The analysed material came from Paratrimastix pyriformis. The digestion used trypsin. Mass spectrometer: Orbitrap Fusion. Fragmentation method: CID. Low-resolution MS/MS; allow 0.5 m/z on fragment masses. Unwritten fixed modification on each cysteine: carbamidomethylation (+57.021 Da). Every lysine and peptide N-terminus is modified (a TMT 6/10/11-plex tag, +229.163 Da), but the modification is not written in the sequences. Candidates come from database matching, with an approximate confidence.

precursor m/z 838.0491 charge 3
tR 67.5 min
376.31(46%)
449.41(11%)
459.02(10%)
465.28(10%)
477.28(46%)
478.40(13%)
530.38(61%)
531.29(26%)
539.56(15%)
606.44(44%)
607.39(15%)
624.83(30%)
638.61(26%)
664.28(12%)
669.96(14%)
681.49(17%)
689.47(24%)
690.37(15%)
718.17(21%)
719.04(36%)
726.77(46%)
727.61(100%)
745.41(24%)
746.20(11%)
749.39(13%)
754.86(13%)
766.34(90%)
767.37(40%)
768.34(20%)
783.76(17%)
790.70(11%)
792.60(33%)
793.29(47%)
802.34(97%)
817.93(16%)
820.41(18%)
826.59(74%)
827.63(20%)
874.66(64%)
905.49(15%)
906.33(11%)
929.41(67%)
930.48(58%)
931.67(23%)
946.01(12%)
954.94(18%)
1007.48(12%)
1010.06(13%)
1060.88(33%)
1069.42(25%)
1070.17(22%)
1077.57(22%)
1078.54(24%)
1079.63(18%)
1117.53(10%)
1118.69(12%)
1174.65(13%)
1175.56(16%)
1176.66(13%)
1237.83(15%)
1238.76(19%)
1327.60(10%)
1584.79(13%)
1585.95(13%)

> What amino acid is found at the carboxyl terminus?
K, that is, lysine.

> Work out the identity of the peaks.
766.34,y4
929.41,y5
530.38,b3
726.77,b12 2+
376.31,y1
477.28,y2
606.44,y3
767.37,y4 isotope
792.60,b13 2+
638.61,y9 2+
531.29,b3 isotope
1069.42,b17 2+
689.47,b11-H2O 2+
745.41,b5
1077.57,b8
718.17,y10 2+ or b12-H2O 2+
607.39,y3 isotope
905.49,b6
669.96,b10 2+
478.40,y2 isotope
749.39,y4-NH3
1174.65,y8
1117.53,y7
465.28,y5 2+

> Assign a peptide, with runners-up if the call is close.
TAQSQCTACTGGMYCETK (99%)

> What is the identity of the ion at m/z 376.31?
Ion y1 is the peak at m/z 376.31: the last residue (K), charge 1+.